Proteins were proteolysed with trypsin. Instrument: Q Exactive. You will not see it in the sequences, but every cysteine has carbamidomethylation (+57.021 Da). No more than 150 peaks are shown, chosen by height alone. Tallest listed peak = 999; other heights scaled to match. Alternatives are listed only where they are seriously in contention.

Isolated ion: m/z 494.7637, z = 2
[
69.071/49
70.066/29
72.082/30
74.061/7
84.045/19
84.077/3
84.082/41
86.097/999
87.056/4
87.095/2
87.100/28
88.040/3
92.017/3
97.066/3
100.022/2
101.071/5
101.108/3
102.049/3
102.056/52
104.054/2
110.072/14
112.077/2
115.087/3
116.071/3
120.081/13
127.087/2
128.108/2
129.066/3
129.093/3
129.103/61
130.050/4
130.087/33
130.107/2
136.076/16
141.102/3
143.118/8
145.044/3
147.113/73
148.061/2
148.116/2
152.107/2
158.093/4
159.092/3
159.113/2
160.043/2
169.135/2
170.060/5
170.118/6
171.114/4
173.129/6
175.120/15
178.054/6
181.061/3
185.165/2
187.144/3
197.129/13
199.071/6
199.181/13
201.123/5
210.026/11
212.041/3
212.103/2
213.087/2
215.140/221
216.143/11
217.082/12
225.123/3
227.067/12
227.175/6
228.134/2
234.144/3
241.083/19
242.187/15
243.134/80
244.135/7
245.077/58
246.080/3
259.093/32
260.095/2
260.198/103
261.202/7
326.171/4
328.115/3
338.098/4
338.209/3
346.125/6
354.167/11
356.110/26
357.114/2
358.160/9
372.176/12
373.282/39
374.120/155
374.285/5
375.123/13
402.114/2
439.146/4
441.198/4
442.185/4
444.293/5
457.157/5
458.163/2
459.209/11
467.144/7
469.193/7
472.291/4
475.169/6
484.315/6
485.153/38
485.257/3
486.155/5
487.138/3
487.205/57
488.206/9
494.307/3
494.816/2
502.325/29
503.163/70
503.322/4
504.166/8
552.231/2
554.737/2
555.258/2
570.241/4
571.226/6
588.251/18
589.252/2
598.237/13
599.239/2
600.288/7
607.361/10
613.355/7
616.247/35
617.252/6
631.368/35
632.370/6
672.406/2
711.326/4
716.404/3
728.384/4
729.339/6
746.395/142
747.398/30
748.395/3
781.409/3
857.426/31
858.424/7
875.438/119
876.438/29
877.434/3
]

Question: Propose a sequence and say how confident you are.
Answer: IEDEEILK
P(correct): 0.99

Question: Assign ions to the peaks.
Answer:
  84.05 immonium E-H2O
  84.08 immonium K-NH3
  86.10 immonium L/I
  87.10 immonium L/I isotope
  88.04 immonium D
  101.11 immonium K
  102.06 immonium E
  129.10 y1-H2O
  130.09 y1-NH3
  130.11 y1-H2O isotope
  147.11 y1
  148.12 y1 isotope
  199.18 internal IL-CO
  215.14 a2
  216.14 a2 isotope
  217.08 internal ED-CO
  225.12 b2-H2O
  227.07 internal ED-H2O
  227.18 internal IL
  241.08 internal EE-H2O
  242.19 y2-H2O
  243.13 b2
  244.14 b2 isotope
  245.08 internal ED
  246.08 internal ED isotope
  259.09 internal EE
  260.10 internal EE isotope
  260.20 y2
  261.20 y2 isotope
  354.17 internal EEI-H2O
  356.11 internal EDE-H2O
  357.11 internal EDE-H2O isotope
  358.16 b3
  372.18 internal EEI
  373.28 y3
  374.12 internal EDE
  374.29 y3 isotope
  375.12 internal EDE isotope
  459.21 a4
  469.19 b4-H2O
  484.32 y4-H2O
  487.21 b4
  488.21 b4 isotope
  502.33 y4
  503.16 internal EDEE
  504.17 internal EDEE isotope
  588.25 a5
  589.25 a5 isotope
  598.24 b5-H2O
  599.24 b5-H2O isotope
  613.36 y5-H2O
  616.25 b5
  617.25 b5 isotope
  631.37 y5
  632.37 y5 isotope
  711.33 b6-H2O
  728.38 y6-H2O
  729.34 b6
  746.40 y6
  747.40 y6 isotope
  748.40 y6 2nd isotope
  857.43 y7-H2O
  858.42 y7-H2O isotope
  875.44 y7
  876.44 y7 isotope
  877.43 y7 2nd isotope

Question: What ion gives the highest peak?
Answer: The annotation at m/z 86.097 is immonium L/I, which stands for the immonium ion of leucine or isoleucine.

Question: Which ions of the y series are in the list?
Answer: y1, y2, y3, y4, y5, y6 and y7.